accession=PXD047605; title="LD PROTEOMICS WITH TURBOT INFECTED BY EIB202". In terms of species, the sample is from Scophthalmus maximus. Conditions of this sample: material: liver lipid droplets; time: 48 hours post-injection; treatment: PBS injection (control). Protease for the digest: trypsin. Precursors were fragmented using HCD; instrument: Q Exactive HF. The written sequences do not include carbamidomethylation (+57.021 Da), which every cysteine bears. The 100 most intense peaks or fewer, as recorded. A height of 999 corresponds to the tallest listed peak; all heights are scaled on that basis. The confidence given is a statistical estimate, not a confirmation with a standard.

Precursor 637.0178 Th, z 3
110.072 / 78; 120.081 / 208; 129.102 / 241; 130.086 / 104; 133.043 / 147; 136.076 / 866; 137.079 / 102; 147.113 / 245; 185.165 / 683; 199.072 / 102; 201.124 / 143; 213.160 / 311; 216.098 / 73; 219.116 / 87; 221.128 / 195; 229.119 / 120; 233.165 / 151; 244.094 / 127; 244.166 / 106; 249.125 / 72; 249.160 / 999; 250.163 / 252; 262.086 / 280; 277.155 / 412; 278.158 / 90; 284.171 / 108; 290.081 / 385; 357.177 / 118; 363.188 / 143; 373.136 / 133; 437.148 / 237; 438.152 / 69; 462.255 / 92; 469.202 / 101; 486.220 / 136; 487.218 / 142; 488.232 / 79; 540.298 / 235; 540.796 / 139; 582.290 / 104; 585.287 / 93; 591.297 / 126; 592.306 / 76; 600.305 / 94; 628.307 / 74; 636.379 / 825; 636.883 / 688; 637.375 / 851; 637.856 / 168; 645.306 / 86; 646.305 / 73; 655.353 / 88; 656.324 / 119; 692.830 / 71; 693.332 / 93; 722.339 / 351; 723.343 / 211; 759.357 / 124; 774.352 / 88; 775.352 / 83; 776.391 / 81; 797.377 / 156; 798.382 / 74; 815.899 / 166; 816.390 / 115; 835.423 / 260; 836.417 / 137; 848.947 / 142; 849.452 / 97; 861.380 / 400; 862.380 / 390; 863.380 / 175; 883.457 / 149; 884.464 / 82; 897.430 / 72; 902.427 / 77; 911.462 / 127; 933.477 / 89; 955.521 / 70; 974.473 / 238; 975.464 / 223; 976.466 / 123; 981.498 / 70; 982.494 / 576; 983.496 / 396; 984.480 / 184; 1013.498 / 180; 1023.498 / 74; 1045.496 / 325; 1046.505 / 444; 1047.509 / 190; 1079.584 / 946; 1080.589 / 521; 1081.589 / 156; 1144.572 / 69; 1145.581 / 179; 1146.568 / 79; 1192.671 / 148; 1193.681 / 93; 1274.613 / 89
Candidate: VLSTNTTLPVDLSHQGVK
Est. probability: 0.90
Mods: none | Formula: C83H141N23O28 | Calculated mass: 1908.0316 Da | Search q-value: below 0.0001 | Measured neutral mass: 1908.032 Da
Ion assignments:
110.072  immonium H
129.102  y1-H2O+
130.086  y1-NH3+
147.113  y1+
185.165  a2+
213.160  b2+
540.298  y10++
540.796  y10++ isotope
655.353  y6+
848.947  y16++
849.452  y16++ isotope
883.457  y8+
884.464  y8+ isotope
1079.584  y10+
1080.589  y10+ isotope
1081.589  y10+ 2nd isotope
1192.671  y11+
1193.681  y11+ isotope
Probable second peptide in the scan: CEFIMEVTDK, 2+, precursor 636.29. Ions: b2+ 290.081, y3+ 363.188, b3+ 437.148, y4+ 462.255, y5+ 591.297, y6+ 722.339, y7+ 835.423, y8+ 982.494